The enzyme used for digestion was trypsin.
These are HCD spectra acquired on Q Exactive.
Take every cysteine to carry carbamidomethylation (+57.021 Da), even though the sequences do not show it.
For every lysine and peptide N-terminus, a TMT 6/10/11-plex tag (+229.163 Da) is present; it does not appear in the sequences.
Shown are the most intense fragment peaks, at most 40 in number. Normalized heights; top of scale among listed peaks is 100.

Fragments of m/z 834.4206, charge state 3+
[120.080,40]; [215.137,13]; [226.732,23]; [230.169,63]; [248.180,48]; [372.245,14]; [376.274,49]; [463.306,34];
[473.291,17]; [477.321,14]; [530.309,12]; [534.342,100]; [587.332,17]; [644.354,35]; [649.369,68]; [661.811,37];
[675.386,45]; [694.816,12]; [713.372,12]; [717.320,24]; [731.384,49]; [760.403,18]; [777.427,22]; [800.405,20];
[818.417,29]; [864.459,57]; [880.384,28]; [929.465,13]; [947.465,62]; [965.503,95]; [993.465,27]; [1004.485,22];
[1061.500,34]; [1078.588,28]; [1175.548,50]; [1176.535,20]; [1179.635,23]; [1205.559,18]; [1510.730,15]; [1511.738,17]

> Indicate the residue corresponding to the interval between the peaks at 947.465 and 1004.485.
The gap is 57.020, which matches glycine (G), residue mass 57.021.

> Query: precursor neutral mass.
2500.240 Da, i.e. (m/z − 1.00728) × 3.

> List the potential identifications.
AATGGGSSEGGNFTITSQDGTK
Chance of being right: 99%
Not ruled out: n/a

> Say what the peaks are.
y1 = 376.274, y2 = 477.321, y3 = 534.342, y4 = 649.369, y5 = 777.427, y6 = 864.459, y7 = 965.503, y8 = 1078.588, y9 = 1179.635, b2 = 372.245, b3 = 473.291, b4 = 530.309, b5 = 587.332, b6 = 644.354, b7 = 731.384, b8 = 818.417, b9 = 947.465, b10 = 1004.485, b11 = 1061.500, b12 = 1175.548, y5-NH3 = 760.403, b7-H2O = 713.372, b8-H2O = 800.405, internal-TI = 215.137, imm. F = 120.080, cleaved tag = 230.169, b12 M+1 = 1176.535

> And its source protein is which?
Translocase of chloroplast 159, chloroplastic (TOC159, O81283), residues 712 to 733; the same sequence is also encoded elsewhere (other genes: 4).